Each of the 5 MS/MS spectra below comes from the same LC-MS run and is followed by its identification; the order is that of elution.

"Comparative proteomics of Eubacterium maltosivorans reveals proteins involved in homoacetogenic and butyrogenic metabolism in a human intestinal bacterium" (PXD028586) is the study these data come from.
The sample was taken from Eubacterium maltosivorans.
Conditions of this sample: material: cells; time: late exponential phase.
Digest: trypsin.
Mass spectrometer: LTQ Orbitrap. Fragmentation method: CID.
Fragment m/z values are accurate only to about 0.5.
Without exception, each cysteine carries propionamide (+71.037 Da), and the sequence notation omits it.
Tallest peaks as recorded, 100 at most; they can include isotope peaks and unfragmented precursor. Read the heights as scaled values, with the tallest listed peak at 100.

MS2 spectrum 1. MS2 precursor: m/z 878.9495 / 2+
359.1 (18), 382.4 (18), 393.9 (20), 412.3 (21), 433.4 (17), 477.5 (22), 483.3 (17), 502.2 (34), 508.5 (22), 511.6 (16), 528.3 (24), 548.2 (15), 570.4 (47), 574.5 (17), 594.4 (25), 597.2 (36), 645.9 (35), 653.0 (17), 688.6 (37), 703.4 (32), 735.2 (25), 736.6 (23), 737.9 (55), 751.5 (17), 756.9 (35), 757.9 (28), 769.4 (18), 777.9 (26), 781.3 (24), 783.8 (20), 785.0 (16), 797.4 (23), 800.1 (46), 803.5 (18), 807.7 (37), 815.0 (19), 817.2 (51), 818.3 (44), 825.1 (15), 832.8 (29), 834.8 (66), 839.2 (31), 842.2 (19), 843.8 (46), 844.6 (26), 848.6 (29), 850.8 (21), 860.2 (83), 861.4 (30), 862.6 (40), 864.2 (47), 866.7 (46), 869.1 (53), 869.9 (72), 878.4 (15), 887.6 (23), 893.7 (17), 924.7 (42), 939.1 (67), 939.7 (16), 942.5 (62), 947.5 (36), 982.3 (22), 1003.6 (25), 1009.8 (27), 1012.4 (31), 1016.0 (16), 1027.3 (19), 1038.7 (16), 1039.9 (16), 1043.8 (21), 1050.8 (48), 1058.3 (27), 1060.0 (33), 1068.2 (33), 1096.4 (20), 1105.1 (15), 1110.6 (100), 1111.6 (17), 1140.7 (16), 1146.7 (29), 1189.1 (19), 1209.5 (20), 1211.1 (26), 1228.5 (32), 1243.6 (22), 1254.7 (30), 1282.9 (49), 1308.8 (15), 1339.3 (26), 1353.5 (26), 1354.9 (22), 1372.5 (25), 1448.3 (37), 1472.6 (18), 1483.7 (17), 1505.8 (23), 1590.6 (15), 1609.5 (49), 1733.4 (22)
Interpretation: FGGADVVATSYTLAQGAK at M+1
ID confidence: high, 98%
Fragment assignments:
688.6 y7
887.6 b10-H2O
1110.6 y11
1111.6 y11 isotope
1209.5 y12
1282.9 b13
1308.8 y13

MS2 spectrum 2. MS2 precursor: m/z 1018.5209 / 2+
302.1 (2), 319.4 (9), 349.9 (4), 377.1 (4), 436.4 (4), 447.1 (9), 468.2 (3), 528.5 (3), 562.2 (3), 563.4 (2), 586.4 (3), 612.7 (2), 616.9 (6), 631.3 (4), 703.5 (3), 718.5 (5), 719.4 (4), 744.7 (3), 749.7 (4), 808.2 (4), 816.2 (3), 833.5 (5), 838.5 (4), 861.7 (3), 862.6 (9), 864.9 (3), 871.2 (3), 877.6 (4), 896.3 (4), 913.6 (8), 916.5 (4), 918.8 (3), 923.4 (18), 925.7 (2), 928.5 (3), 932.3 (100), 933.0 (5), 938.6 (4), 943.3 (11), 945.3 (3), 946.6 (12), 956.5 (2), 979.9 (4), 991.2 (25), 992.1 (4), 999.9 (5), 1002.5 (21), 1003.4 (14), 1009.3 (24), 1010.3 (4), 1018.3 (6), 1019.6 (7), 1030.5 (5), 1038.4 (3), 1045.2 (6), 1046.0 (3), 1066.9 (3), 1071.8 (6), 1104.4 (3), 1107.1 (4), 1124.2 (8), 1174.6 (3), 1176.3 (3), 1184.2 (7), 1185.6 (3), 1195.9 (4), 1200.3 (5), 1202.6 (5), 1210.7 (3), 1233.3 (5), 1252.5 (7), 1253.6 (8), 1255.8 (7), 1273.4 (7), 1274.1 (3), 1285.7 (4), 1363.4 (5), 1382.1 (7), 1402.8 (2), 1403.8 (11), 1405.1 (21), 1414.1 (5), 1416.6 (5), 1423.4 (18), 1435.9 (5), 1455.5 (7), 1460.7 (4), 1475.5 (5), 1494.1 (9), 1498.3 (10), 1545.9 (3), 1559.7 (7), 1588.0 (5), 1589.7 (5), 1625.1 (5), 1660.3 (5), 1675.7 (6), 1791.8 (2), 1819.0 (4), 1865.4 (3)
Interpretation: TAPSGYGGAVEVLTGIDKDGK at M+1
ID confidence: high, 99%
Fragment assignments:
302.1 y3-NH3
319.4 y3
447.1 y4
562.2 y5
833.5 y8
923.4 y19-H2O++ or y19-NH3++
928.5 y9-H2O
932.3 y19++
946.6 y9
1009.3 p-H2O++
1202.6 b13
1255.8 y12-H2O
1285.7 b14-H2O

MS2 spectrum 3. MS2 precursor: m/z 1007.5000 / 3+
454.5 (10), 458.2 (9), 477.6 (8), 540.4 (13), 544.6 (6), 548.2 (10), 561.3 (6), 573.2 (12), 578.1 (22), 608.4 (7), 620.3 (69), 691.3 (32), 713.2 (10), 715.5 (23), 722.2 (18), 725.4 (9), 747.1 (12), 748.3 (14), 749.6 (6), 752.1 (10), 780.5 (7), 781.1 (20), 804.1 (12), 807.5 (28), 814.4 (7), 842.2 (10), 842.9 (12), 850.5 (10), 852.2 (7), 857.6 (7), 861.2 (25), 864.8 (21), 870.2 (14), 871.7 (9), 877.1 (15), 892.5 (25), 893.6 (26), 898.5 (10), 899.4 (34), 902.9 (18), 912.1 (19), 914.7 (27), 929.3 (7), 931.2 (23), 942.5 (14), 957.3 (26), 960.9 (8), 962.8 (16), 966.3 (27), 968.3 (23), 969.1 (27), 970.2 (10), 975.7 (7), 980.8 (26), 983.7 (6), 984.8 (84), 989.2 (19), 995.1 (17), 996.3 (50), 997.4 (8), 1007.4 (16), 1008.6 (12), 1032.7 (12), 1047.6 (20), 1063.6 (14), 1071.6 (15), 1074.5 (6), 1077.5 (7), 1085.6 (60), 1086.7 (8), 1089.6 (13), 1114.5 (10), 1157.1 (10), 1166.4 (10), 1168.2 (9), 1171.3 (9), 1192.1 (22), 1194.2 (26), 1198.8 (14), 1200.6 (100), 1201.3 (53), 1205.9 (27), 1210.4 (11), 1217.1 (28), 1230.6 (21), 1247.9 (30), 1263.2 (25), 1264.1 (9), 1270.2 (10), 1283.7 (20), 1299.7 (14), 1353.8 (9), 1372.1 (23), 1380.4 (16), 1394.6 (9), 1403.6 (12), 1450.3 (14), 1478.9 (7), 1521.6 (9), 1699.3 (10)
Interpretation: DLAKSDNMPILTPTSTAADVTEGAPNSFR at M+1
ID confidence: fairly high, 90%
Fragment assignments:
620.3 y5
691.3 y6
748.3 y7
749.6 b14++
861.2 y17++
914.7 b18++
968.3 y19++
969.1 y28+++
1077.5 y10
1085.6 b10
1086.7 b10 isotope
1198.8 b11
1200.6 b24++
1299.7 b12

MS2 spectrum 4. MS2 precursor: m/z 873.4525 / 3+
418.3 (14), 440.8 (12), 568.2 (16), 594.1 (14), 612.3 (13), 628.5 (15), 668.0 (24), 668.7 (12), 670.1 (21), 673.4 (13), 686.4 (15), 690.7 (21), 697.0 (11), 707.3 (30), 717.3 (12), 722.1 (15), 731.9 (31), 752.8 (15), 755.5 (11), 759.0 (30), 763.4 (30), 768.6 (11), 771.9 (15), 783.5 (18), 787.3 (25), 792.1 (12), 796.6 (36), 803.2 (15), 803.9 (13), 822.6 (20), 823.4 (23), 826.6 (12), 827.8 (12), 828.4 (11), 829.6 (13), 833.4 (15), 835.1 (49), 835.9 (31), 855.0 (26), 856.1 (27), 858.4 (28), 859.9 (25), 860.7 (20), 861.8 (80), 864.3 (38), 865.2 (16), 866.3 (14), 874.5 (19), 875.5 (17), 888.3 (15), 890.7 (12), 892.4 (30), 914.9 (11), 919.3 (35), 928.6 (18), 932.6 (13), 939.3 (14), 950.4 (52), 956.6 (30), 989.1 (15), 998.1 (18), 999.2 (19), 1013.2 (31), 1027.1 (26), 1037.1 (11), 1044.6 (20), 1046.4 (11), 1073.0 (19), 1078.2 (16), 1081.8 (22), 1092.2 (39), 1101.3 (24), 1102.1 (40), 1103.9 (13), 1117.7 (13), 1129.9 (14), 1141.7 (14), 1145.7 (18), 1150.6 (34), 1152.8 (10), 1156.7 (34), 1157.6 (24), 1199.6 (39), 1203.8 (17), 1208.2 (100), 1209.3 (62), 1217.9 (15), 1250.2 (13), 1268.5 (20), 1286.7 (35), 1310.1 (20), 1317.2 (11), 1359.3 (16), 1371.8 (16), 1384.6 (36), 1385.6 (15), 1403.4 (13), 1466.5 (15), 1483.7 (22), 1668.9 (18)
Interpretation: IVDEHLKN[Deamidated]GKVVEEYTMTIVDGK
ID confidence: fairly high, 90%
Fragment assignments:
418.3 y4 or b7++
568.2 b10++
594.1 b5
707.3 b6
731.9 b13++
763.4 y7
796.6 b14++
835.1 y15++
864.3 y8
865.2 y8 isotope
892.4 y16++
928.6 b16++
950.4 b8
956.6 y17++
1013.2 y18++
1044.6 b18++
1081.8 y19++
1092.2 b19-H2O++
1101.3 b19++
1150.6 b20++
1156.7 y10
1157.6 y10 isotope
1203.8 y21++
1208.2 b21++
1384.6 y12
1385.6 y12 isotope
1483.7 y13
1668.9 y15

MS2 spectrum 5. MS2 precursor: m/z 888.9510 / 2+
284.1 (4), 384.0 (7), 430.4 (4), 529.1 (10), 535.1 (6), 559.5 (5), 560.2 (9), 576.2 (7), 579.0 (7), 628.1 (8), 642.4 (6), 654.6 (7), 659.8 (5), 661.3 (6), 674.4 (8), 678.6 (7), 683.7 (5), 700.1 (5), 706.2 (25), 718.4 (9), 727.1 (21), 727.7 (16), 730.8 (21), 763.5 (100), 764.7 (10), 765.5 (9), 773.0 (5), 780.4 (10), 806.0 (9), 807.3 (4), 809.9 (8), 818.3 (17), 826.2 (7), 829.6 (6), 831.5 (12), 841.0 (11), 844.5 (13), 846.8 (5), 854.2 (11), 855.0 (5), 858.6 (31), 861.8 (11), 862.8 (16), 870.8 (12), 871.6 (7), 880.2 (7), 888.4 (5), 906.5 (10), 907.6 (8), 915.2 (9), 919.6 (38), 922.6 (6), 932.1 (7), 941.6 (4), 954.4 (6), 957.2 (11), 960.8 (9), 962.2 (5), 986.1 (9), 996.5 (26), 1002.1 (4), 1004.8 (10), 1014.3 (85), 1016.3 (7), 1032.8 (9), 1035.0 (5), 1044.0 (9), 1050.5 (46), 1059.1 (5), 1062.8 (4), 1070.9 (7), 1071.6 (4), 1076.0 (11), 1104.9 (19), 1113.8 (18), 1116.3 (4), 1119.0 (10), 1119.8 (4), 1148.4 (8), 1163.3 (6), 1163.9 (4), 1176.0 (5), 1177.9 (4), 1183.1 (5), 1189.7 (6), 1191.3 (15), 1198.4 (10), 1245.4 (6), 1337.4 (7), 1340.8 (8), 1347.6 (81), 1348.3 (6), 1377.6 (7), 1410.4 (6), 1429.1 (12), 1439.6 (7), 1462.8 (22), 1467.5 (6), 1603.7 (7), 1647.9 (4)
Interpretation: SAGVDPSIMGVGPIFSSR
ID confidence: high, 99%
Fragment assignments:
430.4 b5
674.4 y13++
706.2 y6
763.5 y7
764.7 y7 isotope
809.9 y16++
844.5 y8-H2O
858.6 b9
862.8 y8
880.2 p-H2O++
919.6 y9
996.5 b11-H2O
1014.3 b11
1050.5 y10
1071.6 b12
1347.6 y13
1462.8 y14